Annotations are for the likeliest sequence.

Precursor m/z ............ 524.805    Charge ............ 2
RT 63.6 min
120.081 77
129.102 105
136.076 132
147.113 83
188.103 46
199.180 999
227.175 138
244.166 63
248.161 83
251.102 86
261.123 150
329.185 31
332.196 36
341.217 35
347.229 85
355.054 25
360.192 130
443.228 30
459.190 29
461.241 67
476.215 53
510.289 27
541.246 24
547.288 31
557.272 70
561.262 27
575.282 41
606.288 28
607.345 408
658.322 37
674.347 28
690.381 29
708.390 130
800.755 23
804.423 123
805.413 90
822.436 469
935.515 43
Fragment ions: 129.102 y1-H2O; 136.076 immonium Y; 147.113 y1; 199.180 a2; 227.175 b2; 248.161 y2; 261.123 int PY; 329.185 int INT; 341.217 b3; 347.229 y3; 360.192 int PYV; 461.241 int TPYV; 476.215 int NTPY; 510.289 y4; 607.345 y5; 690.381 y6-H2O; 708.390 y6; 804.423 y7-H2O; 805.413 y7-NH3; 822.436 y7; 935.515 y8
Leading candidate: LINTPYVTK (confidence 99%)
PTMs: none; Theoretical neutral mass: 1047.5964 Da; Intensity explained: 83%; Precursor neutral mass: 1047.595 Da; Termini: one end was not made by the enzyme; Order not shown by the fragments: none

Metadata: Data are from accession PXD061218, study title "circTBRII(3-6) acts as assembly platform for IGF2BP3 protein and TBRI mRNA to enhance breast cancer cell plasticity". The sample under study is from Homo sapiens. Recorded for this sample: strain: MDA-MB-231; material: cell lysate; extract: RNA pull-down with biotinylated antisense probe, on-bead tryptic digest. The proteins were cleaved with trypsin. Spectra were recorded on Orbitrap Exploris 480 using HCD fragmentation.